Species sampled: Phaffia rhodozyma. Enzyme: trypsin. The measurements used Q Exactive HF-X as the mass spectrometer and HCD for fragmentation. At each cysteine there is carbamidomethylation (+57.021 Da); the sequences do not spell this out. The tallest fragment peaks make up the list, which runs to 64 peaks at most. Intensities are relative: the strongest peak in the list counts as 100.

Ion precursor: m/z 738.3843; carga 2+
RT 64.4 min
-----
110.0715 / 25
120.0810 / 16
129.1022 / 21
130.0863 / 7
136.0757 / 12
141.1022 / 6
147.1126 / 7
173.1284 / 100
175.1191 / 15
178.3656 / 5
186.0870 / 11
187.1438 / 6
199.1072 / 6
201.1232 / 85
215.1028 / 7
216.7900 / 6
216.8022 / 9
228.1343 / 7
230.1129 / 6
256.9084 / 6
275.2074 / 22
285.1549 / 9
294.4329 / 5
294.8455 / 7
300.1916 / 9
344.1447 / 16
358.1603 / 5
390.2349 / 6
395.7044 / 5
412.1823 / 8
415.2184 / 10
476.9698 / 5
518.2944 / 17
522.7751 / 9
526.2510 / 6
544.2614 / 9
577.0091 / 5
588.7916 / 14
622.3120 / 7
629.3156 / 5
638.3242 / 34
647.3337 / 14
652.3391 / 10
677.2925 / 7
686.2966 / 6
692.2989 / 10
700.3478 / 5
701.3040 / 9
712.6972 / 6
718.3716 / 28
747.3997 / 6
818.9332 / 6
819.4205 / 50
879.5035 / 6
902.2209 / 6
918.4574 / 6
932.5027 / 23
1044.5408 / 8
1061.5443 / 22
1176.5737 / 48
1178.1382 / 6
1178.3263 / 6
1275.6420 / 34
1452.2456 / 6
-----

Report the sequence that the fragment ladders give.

The 2+ precursor ion, m/z 738.3843, has neutral mass 1474.754 Da.

Here is the y series, read from the C-terminus and starting from water plus a proton (19.018):
y1 147.1126: +128.0948 = K
y2 275.2074: +128.0948 = K
y3 390.2349: +115.0275 = D
y(n) 518.2944: +128.0595 = a gap (could be Q, or A + G, in either order)
y(n) 647.3337: +129.0393 = E
y(n) 718.3716: +71.0379 = A
y(n) 819.4205: +101.0489 = T
y(n) 932.5027: +113.0822 = L/I
y(n) 1061.5443: +129.0416 = E
y(n) 1176.5737: +115.0294 = D
y(n) 1275.6420: +99.0683 = V
Delta mass, final y ion to intact peptide (MH+): 200.12 = a gap (could be L/I + S, or T + V, in either order)

The b ions, taken from the N-terminus, build up from a proton (1.007):
b2 201.1232: +200.1159 = a gap (could be L/I + S, or T + V, in either order)
b3 300.1916: +99.0684 = V
b4 415.2184: +115.0268 = D
b5 544.2614: +129.0430 = E

Partial sequence: <gap 200.1159>VDELTAE<gap 128.0595>DKK. Any L could be I.

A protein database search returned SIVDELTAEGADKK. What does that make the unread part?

200.1159: SI, 200.116 by calculation
128.0595: GA, 128.059 by calculation
Whole peptide: calculated 1474.752 Da, measured 1474.754.

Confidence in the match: 0.99
Fragment annotation: 129.1022: y(1)-H2O, 130.0863: y(1)-NH3, 147.1126: y(1), 173.1284: a(2), 201.1232: b(2), 215.1028: VD internal, 275.2074: y(2), 300.1916: b(3), 344.1447: VDE internal, 358.1603: DEL internal, 390.2349: y(3), 415.2184: b(4), 518.2944: y(5), 526.2510: b(5)-H2O, 544.2614: b(5), 588.7916: y(11)++, 638.3242: y(12)++, 647.3337: y(6), 718.3716: y(7), 819.4205: y(8), 932.5027: y(9), 1061.5443: y(10), 1176.5737: y(11), 1275.6420: y(12)